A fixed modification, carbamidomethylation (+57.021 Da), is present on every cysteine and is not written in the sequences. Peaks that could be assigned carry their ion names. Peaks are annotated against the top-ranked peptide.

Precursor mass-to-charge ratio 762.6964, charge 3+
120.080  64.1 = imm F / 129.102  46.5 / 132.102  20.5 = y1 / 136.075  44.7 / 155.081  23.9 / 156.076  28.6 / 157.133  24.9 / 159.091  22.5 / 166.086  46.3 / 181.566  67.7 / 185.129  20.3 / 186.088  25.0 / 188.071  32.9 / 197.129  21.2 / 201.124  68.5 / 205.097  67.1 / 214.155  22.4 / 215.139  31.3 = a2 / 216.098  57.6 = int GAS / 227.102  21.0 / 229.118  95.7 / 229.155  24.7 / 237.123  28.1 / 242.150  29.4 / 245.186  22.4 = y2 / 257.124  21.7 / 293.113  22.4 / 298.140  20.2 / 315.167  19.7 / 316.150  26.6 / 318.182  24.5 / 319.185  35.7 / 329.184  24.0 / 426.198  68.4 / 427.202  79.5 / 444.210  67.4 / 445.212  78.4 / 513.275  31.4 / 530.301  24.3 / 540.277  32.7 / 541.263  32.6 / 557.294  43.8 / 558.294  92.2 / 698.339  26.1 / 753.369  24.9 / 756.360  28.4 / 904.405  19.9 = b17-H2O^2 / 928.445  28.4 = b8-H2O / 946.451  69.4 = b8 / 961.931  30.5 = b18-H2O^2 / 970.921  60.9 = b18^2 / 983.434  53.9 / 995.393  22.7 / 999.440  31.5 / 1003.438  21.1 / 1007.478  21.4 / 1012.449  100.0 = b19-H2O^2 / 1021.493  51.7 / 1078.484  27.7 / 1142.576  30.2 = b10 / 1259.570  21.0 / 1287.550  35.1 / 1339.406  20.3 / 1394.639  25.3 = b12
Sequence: ELDGRMPFPVN[+0.9840]HGASSEDTLL [75%]

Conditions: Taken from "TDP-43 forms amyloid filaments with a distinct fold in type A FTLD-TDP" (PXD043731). Sample: Homo sapiens. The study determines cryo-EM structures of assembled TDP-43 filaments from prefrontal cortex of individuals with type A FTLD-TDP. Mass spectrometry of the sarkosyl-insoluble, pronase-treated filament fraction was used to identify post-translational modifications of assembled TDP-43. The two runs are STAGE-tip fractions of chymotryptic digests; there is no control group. Sarkosyl-insoluble, pronase-treated TDP-43 filaments dissolved in HFIP, reduced, alkylated, chymotrypsin-digested, STAGE-tip fractionated; nanoLC C18 (HSS T3) on Orbitrap Eclipse, DDA HCD MS2. Digestion was done with chymotrypsin. MS2 spectra: HCD, acquired on Orbitrap Eclipse.